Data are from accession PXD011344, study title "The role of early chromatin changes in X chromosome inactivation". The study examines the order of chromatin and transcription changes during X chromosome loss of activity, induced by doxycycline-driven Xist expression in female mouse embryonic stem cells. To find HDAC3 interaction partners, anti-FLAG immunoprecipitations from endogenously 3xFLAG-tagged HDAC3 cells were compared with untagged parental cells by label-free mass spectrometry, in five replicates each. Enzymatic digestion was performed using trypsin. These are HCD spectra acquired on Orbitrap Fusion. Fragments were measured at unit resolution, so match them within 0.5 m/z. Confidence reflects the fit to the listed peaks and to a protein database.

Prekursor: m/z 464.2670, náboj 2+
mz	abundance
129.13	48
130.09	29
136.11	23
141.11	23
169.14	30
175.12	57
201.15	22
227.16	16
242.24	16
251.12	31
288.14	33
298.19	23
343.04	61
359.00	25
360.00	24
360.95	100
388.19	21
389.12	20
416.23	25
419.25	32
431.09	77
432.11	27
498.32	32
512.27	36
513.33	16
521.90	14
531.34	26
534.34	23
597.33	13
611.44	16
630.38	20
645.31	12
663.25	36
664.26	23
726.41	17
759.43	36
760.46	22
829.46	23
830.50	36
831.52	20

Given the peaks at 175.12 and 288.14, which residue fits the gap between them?
That is a gap of 113.02, so it matches leucine or isoleucine (L/I) (residue mass 113.08).

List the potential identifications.
- PAEVDKIR | 0.99

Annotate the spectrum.
a2+: 141.11
b2+: 169.14
y1+: 175.12
y2+: 288.14
b3+: 298.19
y3+: 416.23
b5+: 512.27
y4+: 531.34
y5+: 630.38
y6+: 759.43
y6+ isotope: 760.46
y7+: 830.50
y7+ isotope: 831.52

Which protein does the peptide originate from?
Microtubule-actin cross-linking factor 1, isoforms 6/7 (Macf1, Q69ZZ9), residues 1840 to 1847.

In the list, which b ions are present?
b2, b3 and b5.